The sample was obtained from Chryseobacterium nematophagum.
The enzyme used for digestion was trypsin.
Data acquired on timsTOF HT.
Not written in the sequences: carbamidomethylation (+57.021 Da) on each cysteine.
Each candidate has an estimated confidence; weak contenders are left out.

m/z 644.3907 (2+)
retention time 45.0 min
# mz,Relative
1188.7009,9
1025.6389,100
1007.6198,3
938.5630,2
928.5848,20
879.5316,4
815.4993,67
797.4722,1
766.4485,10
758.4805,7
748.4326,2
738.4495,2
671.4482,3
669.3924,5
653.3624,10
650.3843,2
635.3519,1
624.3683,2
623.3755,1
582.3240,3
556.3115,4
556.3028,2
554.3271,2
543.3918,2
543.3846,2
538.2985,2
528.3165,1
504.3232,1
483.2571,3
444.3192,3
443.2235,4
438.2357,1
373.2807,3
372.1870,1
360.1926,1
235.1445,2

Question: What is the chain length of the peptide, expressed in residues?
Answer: A total of 12 residues.

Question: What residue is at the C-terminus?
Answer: Residue: lysine (K).

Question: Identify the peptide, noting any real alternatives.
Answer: VYPIGSQVALLK [99%]

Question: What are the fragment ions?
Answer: {"y3": 373.2807, "y4": 444.3192, "y5": 543.3846, "y6": 671.4482, "y7": 758.4805, "y8": 815.4993, "y9": 928.5848, "y10": 1025.6389, "y11": 1188.7009, "b3": 360.1926, "y10-18": 1007.6198, "a2": 235.1445, "internal GSQV": 372.1870, "internal PIGSQ": 483.2571, "internal PIGSQV": 582.3240}

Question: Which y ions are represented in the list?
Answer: y3, y4, y5, y6, y7, y8, y9, y10 and y11.

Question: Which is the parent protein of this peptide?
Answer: M48 family peptidase (D1632_01160, A0A3M7LD31), residues 179 to 190 (other genes whose proteins hold it: 1).

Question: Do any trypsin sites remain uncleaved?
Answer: No missed sites.